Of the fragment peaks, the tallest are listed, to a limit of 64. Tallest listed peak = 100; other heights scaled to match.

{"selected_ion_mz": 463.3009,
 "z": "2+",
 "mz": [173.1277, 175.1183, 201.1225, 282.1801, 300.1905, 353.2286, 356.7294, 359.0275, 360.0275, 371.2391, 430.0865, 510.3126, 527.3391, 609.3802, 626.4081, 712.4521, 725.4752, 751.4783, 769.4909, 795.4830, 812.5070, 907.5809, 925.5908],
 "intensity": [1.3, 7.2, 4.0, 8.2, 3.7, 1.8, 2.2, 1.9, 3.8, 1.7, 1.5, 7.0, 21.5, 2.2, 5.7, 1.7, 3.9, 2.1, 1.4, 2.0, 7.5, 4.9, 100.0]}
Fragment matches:
* 175.1183 = y1
* 527.3391 = y4
* 626.4081 = y5
* 725.4752 = y6
* 812.5070 = y7
* 201.1225 = b2
* 300.1905 = b3
* 751.4783 = b7
* 510.3126 = y4-NH3
* 609.3802 = y5-NH3
* 795.4830 = y7-NH3
* 282.1801 = b3-H2O
* 173.1277 = a2
* 925.5908 = prec
* 353.2286 = int. PVR
Ranked matches:
1) LSVVPVRR: near certain
Modified residues: none
Chemical formula: C41H76N14O10
Theoretical neutral mass: 924.5869 Da
Mass error: +0.4 ppm
Share of listed intensity explained: 90%
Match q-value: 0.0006
Observed mass: 924.587 Da
Order taken from the database: P5-R7

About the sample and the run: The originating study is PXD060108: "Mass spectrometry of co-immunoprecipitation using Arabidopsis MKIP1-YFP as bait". Organism(s): Arabidopsis thaliana. Conditions of this sample: strain: Col-0; extract: anti-YFP co-immunoprecipitate. The proteins had been digested by trypsin. The experiment used Q Exactive as its mass spectrometer. Multiply charged fragments may be listed at their singly charged m/z, since the data were charge-deconvoluted.